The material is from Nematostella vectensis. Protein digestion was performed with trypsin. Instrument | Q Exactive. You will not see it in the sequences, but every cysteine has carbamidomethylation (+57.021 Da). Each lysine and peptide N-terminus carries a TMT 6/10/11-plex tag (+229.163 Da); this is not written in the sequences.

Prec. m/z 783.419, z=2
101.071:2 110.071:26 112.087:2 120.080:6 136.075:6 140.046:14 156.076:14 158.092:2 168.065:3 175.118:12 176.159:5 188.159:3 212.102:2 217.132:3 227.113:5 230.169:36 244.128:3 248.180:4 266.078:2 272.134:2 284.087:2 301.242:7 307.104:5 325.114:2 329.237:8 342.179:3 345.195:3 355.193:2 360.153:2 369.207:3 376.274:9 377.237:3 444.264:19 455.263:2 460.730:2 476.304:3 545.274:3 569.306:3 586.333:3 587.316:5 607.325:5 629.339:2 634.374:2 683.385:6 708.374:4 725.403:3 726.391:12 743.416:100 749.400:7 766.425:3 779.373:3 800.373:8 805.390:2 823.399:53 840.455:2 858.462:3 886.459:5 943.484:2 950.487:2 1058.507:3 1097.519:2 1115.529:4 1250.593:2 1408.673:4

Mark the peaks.
| m/z | ion |
|---|---|
| 112.087 | immonium R-NH3 |
| 120.080 | immonium F |
| 136.075 | immonium Y |
| 158.092 | y1-NH3+ |
| 175.118 | y1+ |
| 230.169 | intact tag |
| 272.134 | y2-NH3+ |
| 301.242 | a1+ |
| 329.237 | b1+ |
| 342.179 | int. PPF |
| 444.264 | b2+ |
| 455.263 | int. PPFL |
| 569.306 | int. PPFLN |
| 607.325 | b3+ |
| 629.339 | y5-NH3+ |
| 708.374 | b4+ |
| 726.391 | y6-NH3+ |
| 743.416 | y6+ |
| 805.390 | b5-H2O+ |
| 823.399 | b5+ |

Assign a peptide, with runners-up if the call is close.
- VDYTDPPFLNR (confidence 0.90)

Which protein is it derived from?
AAA+ ATPase domain-containing protein (NEMVEDRAFT_v1g244806, A7SF03), residues 2621 to 2631.